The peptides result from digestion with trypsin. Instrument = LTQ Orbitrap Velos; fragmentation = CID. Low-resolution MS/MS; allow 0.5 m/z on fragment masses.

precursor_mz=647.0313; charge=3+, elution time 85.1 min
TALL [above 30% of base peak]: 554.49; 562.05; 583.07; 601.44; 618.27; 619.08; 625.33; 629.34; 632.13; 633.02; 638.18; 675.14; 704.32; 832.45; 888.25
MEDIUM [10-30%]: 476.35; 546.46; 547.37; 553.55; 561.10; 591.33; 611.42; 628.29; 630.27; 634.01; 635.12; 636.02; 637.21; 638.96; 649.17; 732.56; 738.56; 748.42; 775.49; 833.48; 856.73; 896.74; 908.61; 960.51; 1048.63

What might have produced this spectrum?
IGIAAQALGLAQGALDETVK
How sure: 99%

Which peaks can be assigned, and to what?
476.35 y4; 554.49 b12++ or b6; 583.07 b13++; 591.33 y5; 601.44 y12++; 618.27 b14++; 625.33 b7; 675.14 b15++; 704.32 y6; 732.56 b16++; 738.56 b8; 775.49 y7; 832.45 y8; 833.48 y8 iso1; 888.25 b19-H2O++; 908.61 b10; 960.51 y9

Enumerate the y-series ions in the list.
y4, y5, y6, y7, y8, y9 and y12.

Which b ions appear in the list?
b7, b8, b10, b13, b14, b15 and b16.

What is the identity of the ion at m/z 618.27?
Ion b14++ is the peak at m/z 618.27: the first 14 residues (IGIAAQALGLAQGA), charge 2+.

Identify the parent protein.
Butyryl-CoA dehydrogenase (bcd2, Q18AQ1), residues 243 to 262.